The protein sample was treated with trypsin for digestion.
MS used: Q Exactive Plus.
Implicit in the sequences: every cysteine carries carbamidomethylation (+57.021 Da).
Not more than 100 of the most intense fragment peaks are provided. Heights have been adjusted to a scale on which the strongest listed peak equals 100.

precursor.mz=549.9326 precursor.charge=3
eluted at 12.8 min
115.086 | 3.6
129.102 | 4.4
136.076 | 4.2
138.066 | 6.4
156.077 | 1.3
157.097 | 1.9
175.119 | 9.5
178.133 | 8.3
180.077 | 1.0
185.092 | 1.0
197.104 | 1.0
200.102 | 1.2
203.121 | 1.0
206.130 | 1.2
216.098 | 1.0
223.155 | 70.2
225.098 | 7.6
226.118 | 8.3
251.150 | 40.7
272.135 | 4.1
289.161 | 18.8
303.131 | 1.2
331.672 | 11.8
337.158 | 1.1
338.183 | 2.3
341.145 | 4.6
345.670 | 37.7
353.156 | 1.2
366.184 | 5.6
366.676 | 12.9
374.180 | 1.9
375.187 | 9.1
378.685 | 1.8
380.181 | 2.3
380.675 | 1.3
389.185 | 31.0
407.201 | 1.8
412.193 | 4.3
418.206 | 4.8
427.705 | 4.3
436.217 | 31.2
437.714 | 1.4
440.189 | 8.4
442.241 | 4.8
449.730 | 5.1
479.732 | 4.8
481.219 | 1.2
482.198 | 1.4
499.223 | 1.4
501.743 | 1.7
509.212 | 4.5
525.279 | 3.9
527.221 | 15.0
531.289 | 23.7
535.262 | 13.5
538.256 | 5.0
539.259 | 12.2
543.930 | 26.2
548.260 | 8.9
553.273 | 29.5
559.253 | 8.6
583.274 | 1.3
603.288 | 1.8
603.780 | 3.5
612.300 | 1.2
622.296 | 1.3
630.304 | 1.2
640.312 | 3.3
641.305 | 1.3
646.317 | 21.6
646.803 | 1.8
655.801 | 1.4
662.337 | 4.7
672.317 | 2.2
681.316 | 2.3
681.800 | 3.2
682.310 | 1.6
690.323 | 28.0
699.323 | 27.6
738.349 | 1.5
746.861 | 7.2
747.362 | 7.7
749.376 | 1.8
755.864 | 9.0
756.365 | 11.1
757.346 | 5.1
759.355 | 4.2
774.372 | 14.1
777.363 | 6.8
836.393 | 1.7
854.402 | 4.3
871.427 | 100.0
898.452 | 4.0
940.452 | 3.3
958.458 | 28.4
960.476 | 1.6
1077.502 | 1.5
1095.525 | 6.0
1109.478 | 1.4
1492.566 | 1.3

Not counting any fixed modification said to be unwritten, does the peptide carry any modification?
No.

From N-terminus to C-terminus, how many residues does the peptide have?
A total of 14 residues.

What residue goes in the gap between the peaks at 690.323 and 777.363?
Measured gap 87.040 versus residue mass 87.032: a match to serine (S).

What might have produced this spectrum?
HISSQHSPQDLENR, 0.99

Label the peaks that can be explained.
871.427,y7
223.155,a2
251.150,b2
345.670,b6++
436.217,y7++
389.185,b7++
553.273,b5
958.458,y8
690.323,b6
699.323,y12++
543.930,parent-H2O+++
531.289,y4
646.317,y5
289.161,y2
774.372,y6
535.262,b5-H2O
539.259,y9-H2O++
756.365,y6-H2O
175.119,y1
755.864,y13++
548.260,y9++
559.253,b10++
440.189,internal-SSQH
226.118,internal-PQ
747.362,y13-NH3++
225.098,internal-HS
746.861,y13-H2O++
777.363,b7
1095.525,y9
757.346,y6-NH3
479.732,y8++
418.206,y3
662.337,a6
341.145,internal-PQD
854.402,y7-NH3
427.705,y7-NH3++
759.355,b7-H2O
272.135,y2-NH3
525.279,a5
603.780,y10-NH3++
940.452,y8-H2O
338.183,b3
380.181,b7-H2O++
672.317,b6-H2O
157.097,internal-SP-CO
407.201,b4-H2O
603.288,y10-H2O++
378.685,y6-H2O++
646.803,y11-H2O++
501.743,b9++
1077.502,y9-H2O
437.714,b8++
655.801,y11++
380.675,b7-NH3++
583.274,internal-PQDLE
612.300,y10++
353.156,internal-SQH
303.131,internal-SSQ
337.158,b6-NH3++
197.104,internal-HS-CO
216.098,internal-SQ
185.092,internal-SP